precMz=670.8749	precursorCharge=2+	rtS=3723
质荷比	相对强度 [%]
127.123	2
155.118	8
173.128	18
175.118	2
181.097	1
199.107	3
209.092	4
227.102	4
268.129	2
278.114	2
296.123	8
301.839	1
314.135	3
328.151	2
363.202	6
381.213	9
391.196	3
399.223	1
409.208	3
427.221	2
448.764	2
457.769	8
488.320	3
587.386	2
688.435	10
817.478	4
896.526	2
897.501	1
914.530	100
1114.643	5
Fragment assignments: y8 = 914.530, y6 = 688.435, b3-H2O = 296.123, y8^2+ = 457.769, y10 = 1114.643, b2-H2O = 209.092, y7 = 817.478, b2 = 227.102, y4 = 488.320, a2 = 199.107, b3 = 314.135, b4-H2O = 409.208, y8-H2O = 896.526, y5 = 587.386, y8-H2O^2+ = 448.764, y1 = 175.118, PET internal = 328.151, b4 = 427.221, y8-NH3 = 897.501, a4 = 399.223
Best candidate: EPSIPETVSILR - 99%
Modifications: none
Theoretical neutral mass: 1339.7347 Da
Precursor error: +0.4 ppm
Intensity explained: 76%
Backbone bonds with an ion: 8 of 11
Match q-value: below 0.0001
Order not shown by the fragments: E1-P2, S9-L11

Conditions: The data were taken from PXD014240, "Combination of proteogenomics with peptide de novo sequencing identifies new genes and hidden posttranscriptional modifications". Taxon: Sordaria macrospora. Recorded for this sample: strain: R19027 (wild type); genotype: wild type; genome: PRJNA391581; material: mycelium; time: 7 days; medium: BMM liquid medium; method: trypsin digestion, pH 8. Proteins were cut into peptides with trypsin.